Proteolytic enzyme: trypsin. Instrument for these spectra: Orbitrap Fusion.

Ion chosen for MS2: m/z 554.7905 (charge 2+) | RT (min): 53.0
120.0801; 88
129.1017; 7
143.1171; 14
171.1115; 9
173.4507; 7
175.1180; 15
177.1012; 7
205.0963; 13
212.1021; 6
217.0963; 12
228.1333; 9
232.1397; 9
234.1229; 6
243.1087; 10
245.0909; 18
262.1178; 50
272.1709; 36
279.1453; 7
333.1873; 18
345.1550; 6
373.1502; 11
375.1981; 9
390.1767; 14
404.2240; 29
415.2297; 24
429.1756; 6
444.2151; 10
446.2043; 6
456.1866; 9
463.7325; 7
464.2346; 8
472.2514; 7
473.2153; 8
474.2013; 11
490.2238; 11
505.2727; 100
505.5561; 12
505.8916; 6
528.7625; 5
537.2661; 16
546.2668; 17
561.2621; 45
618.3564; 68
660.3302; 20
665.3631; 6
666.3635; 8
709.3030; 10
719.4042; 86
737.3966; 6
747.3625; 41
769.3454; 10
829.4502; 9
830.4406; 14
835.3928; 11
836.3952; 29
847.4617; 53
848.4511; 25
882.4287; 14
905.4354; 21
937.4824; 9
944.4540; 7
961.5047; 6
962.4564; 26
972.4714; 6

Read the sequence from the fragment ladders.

Taking the precursor at m/z 554.7905 with its charge of 2+, we get a neutral mass of 1107.566 Da.

Starting from water plus a proton (19.018), the y series reads from the C-terminus:
y1 175.1180: +156.1002 = R
y2 232.1397: +57.0217 = G
y3 333.1873: +101.0476 = T
y4 404.2240: +71.0367 = A
y5 505.2727: +101.0487 = T
y6 618.3564: +113.0837 = L/I
y7 719.4042: +101.0478 = T
y8 847.4617: +128.0575 = Q
y9 961.5047: +114.0430 = N
Gap from the last y ion to MH+: 147.07 = F

b-ion ladder, read starting at the N-terminus, from a single proton (1.007):
b2 262.1178: +261.1105 = a gap consistent with F + N
b3 390.1767: +128.0589 = Q

matched_peptide = FNQTITATGR; calculated_mass = 1107.567 Da. The mass differences alone cannot distinguish L from I.

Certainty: 99%
Assigned peaks:
m/z 505.2727: y5
m/z 120.0801: immonium F
m/z 719.4042: y7
m/z 618.3564: y6
m/z 847.4617: y8
m/z 262.1178: b2
m/z 404.2240: y4
m/z 415.2297: y8-H2O++
m/z 333.1873: y3
m/z 245.0909: b2-NH3
m/z 175.1180: y1
m/z 830.4406: y8-NH3
m/z 390.1767: b3
m/z 373.1502: b3-NH3
m/z 474.2013: b4-NH3
m/z 243.1087: NQ internal
m/z 232.1397: y2
m/z 829.4502: y8-H2O
m/z 473.2153: b4-H2O
m/z 472.2514: y9-H2O++
m/z 234.1229: a2
m/z 961.5047: y9